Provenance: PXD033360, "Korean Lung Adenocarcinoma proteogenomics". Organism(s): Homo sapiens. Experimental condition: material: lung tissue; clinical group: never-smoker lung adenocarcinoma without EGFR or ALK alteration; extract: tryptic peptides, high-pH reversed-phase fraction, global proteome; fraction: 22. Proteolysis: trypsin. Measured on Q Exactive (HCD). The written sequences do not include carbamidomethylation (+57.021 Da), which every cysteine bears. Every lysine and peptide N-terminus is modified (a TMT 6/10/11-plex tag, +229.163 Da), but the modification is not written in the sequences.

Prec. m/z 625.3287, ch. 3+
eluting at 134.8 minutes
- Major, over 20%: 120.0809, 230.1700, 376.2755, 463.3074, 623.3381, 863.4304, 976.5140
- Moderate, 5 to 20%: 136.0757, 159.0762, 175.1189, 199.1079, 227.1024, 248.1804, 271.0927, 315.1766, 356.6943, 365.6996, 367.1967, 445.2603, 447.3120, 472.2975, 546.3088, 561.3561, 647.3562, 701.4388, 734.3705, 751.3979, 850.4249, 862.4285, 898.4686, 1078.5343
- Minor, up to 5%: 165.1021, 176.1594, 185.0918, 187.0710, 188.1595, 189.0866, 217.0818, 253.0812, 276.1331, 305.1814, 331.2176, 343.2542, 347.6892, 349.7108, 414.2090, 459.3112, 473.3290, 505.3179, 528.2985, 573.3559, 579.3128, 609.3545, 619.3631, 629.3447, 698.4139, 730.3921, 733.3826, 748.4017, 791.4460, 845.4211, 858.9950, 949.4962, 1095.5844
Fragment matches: 376.2755 -> y1, 463.3074 -> y2, 623.3381 -> y3, 751.3979 -> y4, 898.4686 -> y5, 331.2176 -> b1, 445.2603 -> b3, 546.3088 -> b4, 647.3562 -> b5, 748.4017 -> b6, 863.4304 -> b7, 976.5140 -> b8, 733.3826 -> y4-H2O, 734.3705 -> y4-NH3, 367.1967 -> y4-H2O²⁺, 528.2985 -> b4-H2O, 629.3447 -> b5-H2O, 730.3921 -> b6-H2O, 845.4211 -> b7-H2O, 619.3631 -> a5, 159.0762 -> GT internal, 189.0866 -> TD-CO internal, 217.0818 -> TD internal, 276.1331 -> FQ internal, 120.0809 -> imm(F), 230.1700 -> tag ion
Ranked matches: {"TGGTTTDLFQCSK": 0.99}
Precursor mass error: -0.8 ppm | Explained intensity: 69% | Bonds covered: 11 of 12 | Protein: Transcription elongation factor A protein 3 (TCEA3, O75764) | Taxon: Homo sapiens | Neutral mass: 1872.964 Da | Order taken from the database: none